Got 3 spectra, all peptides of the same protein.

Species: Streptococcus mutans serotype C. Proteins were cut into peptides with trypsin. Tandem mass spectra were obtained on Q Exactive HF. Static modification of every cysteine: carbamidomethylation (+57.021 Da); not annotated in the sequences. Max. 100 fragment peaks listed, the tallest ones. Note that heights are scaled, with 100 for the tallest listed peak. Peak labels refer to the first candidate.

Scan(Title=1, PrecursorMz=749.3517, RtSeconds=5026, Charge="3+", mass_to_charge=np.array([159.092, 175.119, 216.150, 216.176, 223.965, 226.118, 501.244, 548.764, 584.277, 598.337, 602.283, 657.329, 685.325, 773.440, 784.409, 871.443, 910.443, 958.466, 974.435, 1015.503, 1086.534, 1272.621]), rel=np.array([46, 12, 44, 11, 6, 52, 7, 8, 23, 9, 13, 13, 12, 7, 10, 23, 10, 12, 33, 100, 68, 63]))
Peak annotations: y1 (175.119) | y4 (598.337) | y5 (784.409) | y6 (871.443) | y7 (958.466) | y8 (1015.503) | y9 (1086.534) | y10 (1272.621) | b4 (501.244) | b5 (602.283) | b8 (974.435) | b5-18 (584.277) | b6-64 (685.325) | b8-64 (910.443) | int PQ (226.118) | immonium W (159.092)
What it could be:
1. RETNTM(+15.99)PQWAGSSWYFLR 99%

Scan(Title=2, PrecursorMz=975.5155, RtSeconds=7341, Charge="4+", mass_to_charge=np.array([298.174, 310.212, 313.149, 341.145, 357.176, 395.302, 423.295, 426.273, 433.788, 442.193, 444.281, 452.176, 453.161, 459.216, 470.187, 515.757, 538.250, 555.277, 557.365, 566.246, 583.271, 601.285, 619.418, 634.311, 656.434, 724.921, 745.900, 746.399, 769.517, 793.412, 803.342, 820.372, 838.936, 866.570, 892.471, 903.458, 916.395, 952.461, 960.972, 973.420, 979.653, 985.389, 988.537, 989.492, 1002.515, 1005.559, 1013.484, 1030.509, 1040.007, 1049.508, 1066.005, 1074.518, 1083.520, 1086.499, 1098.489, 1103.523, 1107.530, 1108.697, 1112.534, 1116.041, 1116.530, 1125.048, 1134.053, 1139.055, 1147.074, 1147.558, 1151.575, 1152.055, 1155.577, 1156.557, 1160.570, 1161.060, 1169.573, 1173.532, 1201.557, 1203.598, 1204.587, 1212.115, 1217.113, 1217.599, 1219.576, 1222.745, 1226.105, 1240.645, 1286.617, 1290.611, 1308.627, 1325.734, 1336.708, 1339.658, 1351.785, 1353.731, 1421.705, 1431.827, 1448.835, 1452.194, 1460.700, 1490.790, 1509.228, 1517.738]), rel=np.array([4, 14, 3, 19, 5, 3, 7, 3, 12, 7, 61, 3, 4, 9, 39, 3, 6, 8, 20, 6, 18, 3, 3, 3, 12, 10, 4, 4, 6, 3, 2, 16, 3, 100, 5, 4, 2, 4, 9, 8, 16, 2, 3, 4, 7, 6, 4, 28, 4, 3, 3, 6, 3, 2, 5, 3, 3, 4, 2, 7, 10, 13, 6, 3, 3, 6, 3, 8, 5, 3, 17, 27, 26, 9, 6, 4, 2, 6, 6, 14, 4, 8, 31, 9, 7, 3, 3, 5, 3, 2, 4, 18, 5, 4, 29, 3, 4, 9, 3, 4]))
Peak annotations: y4 (444.281) | y5 (557.365) | y6 (656.434) | y7 (769.517) | y8 (866.570) | y8^2+ (433.788) | y9 (979.653) | y10 (1108.697) | y11 (1222.745) | y12 (1351.785) | y13 (1448.835) | y13^2+ (724.921) | b4 (634.311) | b6 (820.372) | b7^2+ (459.216) | b8 (1030.509) | b8^2+ (515.757) | b10 (1240.645) | b11 (1353.731) | b12 (1490.790) | b12^2+ (745.900) | b13^2+ (838.936) | b14^2+ (903.458) | b15^2+ (960.972) | b16^2+ (989.492) | b17^2+ (1040.007) | b18^2+ (1083.520) | b19^2+ (1134.053) | b20^2+ (1169.573) | b21^2+ (1226.105) | b25^2+ (1460.700) | y4-18 (426.273) | b6-17 (803.342) | b8-17 (1013.484) | b9-18^2+ (555.277) | b11-17 (1336.708) | b15-17^2+ (952.461) | b18-18^2+ (1074.518) | b19-18^2+ (1125.048) | b20-18^2+ (1160.570) | b20-17^2+ (1161.060) | b21-17^2+ (1217.599) | b25-17^2+ (1452.194) | a8 (1002.515) | a11 (1325.734) | int PVT (298.174) | int PLV (310.212) | int PEN (341.145) | int NEL (357.176) | int LPLV (423.295) | int PENE (470.187) | int PENEL (583.271) | int PLVLPV (619.418) | b12^2+ 13C (746.399)
What it could be:
1. QRYWGEPIPIIHWEDGTSTALPENELPLVLPVTK 99%

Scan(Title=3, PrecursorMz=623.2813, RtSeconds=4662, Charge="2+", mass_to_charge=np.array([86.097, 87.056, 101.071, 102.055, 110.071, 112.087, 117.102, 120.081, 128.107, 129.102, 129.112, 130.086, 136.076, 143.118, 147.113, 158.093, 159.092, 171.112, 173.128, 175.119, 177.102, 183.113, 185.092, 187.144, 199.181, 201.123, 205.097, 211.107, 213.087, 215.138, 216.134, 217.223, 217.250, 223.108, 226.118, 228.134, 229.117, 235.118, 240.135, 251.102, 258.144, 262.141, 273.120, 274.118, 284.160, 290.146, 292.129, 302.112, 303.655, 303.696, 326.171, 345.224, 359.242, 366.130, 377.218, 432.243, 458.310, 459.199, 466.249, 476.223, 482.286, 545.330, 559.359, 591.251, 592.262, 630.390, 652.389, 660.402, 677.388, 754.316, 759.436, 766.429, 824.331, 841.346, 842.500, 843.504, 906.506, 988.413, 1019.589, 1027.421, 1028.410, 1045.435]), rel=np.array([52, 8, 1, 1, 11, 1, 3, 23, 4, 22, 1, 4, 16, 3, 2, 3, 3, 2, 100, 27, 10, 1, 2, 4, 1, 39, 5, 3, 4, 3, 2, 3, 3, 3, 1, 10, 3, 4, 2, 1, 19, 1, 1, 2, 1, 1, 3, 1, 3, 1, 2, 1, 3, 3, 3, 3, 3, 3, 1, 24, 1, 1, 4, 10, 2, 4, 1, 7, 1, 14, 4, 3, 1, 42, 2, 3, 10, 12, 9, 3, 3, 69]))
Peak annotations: y1 (175.119) | y2 (290.146) | y3 (476.223) | y4 (591.251) | y5 (754.316) | y6 (841.346) | y7 (988.413) | y8 (1045.435) | b2 (201.123) | b3 (258.144) | y1-17 (158.093) | y2-17 (273.120) | y3-17 (459.199) | y8-18 (1027.421) | y8-17 (1028.410) | b2-18 (183.113) | b3-18 (240.135) | a2 (173.128) | int LG-28 (143.118) | int LG (171.112) | int GF-28 (177.102) | int GF (205.097) | int SY-28 (223.108) | int SY (251.102) | int DW-28 (274.118) | int GFS (292.129) | int DW (302.112) | int SYD (366.130) | immonium L/I (86.097) | immonium R-17 (112.087) | immonium F (120.081) | immonium R (129.112) | immonium Y (136.076) | immonium W (159.092)
What it could be:
1. SLGFSYDWDR 99%
Probably co-isolated: SKPHVNIGTIGHVDHGKTTLTAAITTVLAR/5 at m/z 622.55, with b2 (216.134) | y3 (359.242) | y4 (458.310) | y5 (559.359) | y6 (660.402)

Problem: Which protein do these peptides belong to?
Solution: Leucine--tRNA ligase (leuS, Q8DS85).

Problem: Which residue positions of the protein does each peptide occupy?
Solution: SLGFSYDWDR (114-123), QRYWGEPIPIIHWEDGTSTALPENELPLVLPVTK (422-455), RETNTMPQWAGSSWYFLR (486-503).

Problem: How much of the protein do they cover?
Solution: They cover 62 of 833 residues (7%).